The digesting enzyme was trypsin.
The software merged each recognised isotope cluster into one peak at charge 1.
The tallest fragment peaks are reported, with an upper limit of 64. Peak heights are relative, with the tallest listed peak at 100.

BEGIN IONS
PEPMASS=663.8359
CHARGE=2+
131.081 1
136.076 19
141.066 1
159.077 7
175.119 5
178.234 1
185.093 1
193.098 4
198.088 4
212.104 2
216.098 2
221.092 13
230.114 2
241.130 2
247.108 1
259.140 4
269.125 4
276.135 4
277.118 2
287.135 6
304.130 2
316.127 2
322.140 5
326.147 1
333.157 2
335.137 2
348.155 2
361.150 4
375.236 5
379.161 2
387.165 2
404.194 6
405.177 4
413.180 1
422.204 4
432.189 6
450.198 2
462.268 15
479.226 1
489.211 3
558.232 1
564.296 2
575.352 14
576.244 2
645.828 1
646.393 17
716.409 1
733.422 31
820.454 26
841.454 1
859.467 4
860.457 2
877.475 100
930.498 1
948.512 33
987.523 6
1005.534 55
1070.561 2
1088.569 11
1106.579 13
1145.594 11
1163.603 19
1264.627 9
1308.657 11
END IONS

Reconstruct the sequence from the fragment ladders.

The precursor's neutral mass is 1325.657 Da, given m/z 663.8359 and charge 2+.

y-ion ladder, read starting at the C-terminus, from H2O plus a proton (19.018):
y1 175.119: +156.101 = R
y3 375.236: +200.117 = possibly L/I + S, or T + V (order not shown)
y4 462.268: +87.032 = S
y5 575.352: +113.084 = L/I
y6 646.393: +71.041 = A
y7 733.422: +87.029 = S
y8 820.454: +87.032 = S
y9 877.475: +57.021 = G
y10 948.512: +71.037 = A
y11 1005.534: +57.022 = G
y12 1106.579: +101.045 = T
y13 1163.603: +57.024 = G
Step from the final y ion to the whole peptide (MH+): 163.06 = Y

From a start of one proton (1.007), the b ions read from the N-terminal end:
b2 221.092: +220.085 = possibly G + Y (order not shown)
b3 322.140: +101.048 = T
b4 379.161: +57.021 = G
b5 450.198: +71.037 = A

Result: YGTGAGSSALS<gap 200.117>R, incomplete where a mass is shown. Leu and Ile weigh the same, so both are written L.

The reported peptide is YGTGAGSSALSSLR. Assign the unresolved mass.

The gap of 200.117 is SL, calculated 200.116.
Calculated mass 1325.658 Da; observed 1325.657 Da.

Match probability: 99%
Interpreted peaks: y(9) (877.475), y(11) (1005.534), y(10) (948.512), y(7) (733.422), y(8) (820.454), Imm-Y (136.076), y(13) (1163.603), y(6) (646.393), y(4) (462.268), y(5) (575.352), y(12) (1106.579), b(2) (221.092), y(12)-18 (1088.569), y(13)-18 (1145.594), internal GT (159.077), b(5)-18 (432.189), y(11)-18 (987.523), internal GTGA (287.135), b(3) (322.140), y(1) (175.119), y(3) (375.236), a(5) (422.204), y(9)-18 (859.467), internal GTG-18 (198.088), b(4)-18 (361.150), a(2) (193.098), b(6)-18 (489.211), internal TGA (230.114), b(3)-18 (304.130), internal GTG (216.098), b(5) (450.198), internal TGA-18 (212.104), b(7)-18 (576.244), b(4) (379.161), y(10)-18 (930.498), internal GT-18 (141.066), internal GT-28 (131.081)